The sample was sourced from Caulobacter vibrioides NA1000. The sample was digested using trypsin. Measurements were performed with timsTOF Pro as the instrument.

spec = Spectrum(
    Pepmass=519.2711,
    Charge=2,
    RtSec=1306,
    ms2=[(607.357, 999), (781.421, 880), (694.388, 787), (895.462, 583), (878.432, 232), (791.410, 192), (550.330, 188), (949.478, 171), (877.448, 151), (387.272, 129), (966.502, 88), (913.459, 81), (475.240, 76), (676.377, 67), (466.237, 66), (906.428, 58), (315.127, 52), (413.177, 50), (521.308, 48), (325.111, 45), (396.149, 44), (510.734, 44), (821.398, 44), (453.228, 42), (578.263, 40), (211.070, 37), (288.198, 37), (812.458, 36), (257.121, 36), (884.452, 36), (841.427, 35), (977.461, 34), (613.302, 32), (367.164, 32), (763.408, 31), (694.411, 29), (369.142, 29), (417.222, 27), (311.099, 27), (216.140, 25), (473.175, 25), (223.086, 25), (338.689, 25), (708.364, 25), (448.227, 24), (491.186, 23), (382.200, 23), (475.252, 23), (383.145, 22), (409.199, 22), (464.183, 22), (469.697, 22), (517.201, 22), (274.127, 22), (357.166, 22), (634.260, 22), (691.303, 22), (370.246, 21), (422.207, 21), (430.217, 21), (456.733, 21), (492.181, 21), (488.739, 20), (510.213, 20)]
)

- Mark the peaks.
  y5 = 607.357 | y7 = 781.421 | y6 = 694.388 | y8 = 895.462 | y8-NH3 = 878.432 | y4 = 550.330 | y9-NH3 = 949.478 | y8-H2O = 877.448 | y3 = 387.272 | y9 = 966.502 | y9-NH3(2+) = 475.240 | y6-H2O = 676.377 | b5-H2O = 413.177 | y2 = 288.198 | b3 = 257.121 | y7-H2O = 763.408 | y6-H2O(2+) = 338.689 | y3-NH3 = 370.246

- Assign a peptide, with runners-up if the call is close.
  AANSSGYVLR [high]